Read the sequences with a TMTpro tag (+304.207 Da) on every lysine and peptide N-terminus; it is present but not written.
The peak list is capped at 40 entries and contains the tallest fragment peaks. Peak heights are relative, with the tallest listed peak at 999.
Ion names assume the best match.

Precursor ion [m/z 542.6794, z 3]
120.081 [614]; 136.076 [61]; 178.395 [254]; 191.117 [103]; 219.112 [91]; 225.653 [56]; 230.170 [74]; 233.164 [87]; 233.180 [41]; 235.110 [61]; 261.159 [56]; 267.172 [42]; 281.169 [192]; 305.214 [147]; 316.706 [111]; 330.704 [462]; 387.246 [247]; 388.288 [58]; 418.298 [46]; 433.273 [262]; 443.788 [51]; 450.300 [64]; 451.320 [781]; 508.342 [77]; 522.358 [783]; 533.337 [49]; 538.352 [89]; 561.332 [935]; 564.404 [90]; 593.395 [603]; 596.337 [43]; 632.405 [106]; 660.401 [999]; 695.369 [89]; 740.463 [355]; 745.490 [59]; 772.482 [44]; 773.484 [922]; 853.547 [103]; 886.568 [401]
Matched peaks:
451.320	y_1 +K
522.358	y_2 +A
593.395	y_3 +A
740.463	y_4 +F
853.547	y_5 +L
433.273	b_1 +Q
561.332	b_2 +Q
660.401	b_3 +V
773.484	b_4 +L
886.568	b_5 +L
533.337	a_2
632.405	a_3
745.490	a_4
191.117	internal FA-CO
219.112	internal FA
233.164	internal LF-CO
261.159	internal LF
120.081	immonium F
305.214	cleaved tag
Sequence: QQVLLFAAK
Conf.: firm, 99%
Calculated monoisotopic mass: 1625.0162 Da | Precursor error: +0.1 ppm | Share of listed intensity explained: 77% | Source protein: Large ribosomal subunit protein uL6m (MRPL6, P32904) | Residues: 176-184 | Precursor neutral mass: 1625.016 Da | Residues whose order the peaks leave open: none

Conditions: Biological source: Saccharomyces cerevisiae. Sample conditions: strain: W303; material: cells; genotype: wild type; medium: YEPD (yeast extract, peptone, glucose); method: TMT isobaric labelling. Enzyme: trypsin. MS/MS fragmentation: HCD.